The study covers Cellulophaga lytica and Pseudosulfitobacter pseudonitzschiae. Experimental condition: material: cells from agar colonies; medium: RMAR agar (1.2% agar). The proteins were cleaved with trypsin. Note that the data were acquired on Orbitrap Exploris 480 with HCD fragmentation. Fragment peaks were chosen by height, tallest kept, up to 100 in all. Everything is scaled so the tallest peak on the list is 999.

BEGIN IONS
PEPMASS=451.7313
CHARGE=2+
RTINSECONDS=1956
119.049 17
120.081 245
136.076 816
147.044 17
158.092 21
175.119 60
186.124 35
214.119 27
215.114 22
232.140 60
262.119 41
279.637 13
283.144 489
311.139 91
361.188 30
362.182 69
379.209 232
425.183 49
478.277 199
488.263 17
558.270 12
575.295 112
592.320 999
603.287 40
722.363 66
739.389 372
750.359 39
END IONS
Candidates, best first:
  YFNVFGR	99%
Chemical formula: C44H59N11O10 | Theoretical neutral mass: 901.4446 Da | Matched intensity: 96% | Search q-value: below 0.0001 | From protein: UDP-glucose 4-epimerase (Celly_2640, F0R9W2) | Residues: 182-188 | Protein's organism: Cellulophaga lytica | Observed mass: 901.448 Da | Residues whose order the peaks leave open: none
Ions assigned: {"120.081": "immonium F", "136.076": "immonium Y", "158.092": "y1-NH3", "175.119": "y1", "186.124": "internal NV-CO", "214.119": "internal NV", "215.114": "y2-NH3", "232.140": "y2", "262.119": "internal FN", "283.144": "a2", "311.139": "b2", "361.188": "internal FNV", "362.182": "y3-NH3", "379.209": "y3", "425.183": "b3", "478.277": "y4", "575.295": "y5-NH3", "592.320": "y5", "722.363": "y6-NH3", "739.389": "y6"}